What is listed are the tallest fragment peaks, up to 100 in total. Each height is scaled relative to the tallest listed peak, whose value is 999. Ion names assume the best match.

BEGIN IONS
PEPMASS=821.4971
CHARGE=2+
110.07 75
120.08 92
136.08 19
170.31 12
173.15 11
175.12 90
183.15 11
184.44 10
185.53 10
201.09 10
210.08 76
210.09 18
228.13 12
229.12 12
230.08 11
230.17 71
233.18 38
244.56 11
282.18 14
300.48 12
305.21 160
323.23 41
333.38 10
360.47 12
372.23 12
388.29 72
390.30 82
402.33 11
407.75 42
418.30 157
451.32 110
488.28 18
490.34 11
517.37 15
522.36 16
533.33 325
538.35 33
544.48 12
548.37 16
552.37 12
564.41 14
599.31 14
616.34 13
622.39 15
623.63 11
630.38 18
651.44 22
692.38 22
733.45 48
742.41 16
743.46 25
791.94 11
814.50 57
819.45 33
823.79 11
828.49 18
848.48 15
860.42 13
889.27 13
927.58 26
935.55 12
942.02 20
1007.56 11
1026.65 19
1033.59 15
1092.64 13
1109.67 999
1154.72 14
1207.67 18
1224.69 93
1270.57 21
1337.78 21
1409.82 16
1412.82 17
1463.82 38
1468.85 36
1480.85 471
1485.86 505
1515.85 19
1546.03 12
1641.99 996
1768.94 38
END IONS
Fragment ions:
y1+: 175.12
y4+: 488.28
y5+: 616.34
y7+: 828.49
y10+: 1109.67
y11+: 1224.69
b1+: 418.30
b2+: 533.33
b3+: 630.38
b4+: 743.46
b5+: 814.50
b6+: 927.58
b7+: 1026.65
b8+: 1154.72
y5-NH3+: 599.31
y10-NH3+: 1092.64
y11-NH3+: 1207.67
a1+: 390.30
precursor+: 1641.99
int PLA: 282.18
intact tag: 305.21
Proposed peptides: {"[+304.2071]-IDPLALVQAIER": "99%"}
Mods: a TMTpro tag on the N-terminus | Molecular formula: C68[13C]7H129N17[15N]2O21 | Calculated monoisotopic mass: 1640.9786 Da | Backbone bonds with an ion: 9 of 11 | Protein match: E3 ubiquitin-protein ligase (TRIP12, A0A9F5MU19) | Species: Python bivittatus | Measured neutral mass: 1640.980 Da | Residues whose order the peaks leave open: A9-E11

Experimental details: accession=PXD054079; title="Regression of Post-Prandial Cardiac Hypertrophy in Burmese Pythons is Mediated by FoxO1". The sample under study is from Python bivittatus. Recorded for this sample: material: heart ventricle tissue; mixed: pooled feeding timepoints (TMT multiplex). The protease used was trypsin. Run on Q Exactive HF-X. Multiply charged fragments may be listed at their singly charged m/z, since the data were charge-deconvoluted.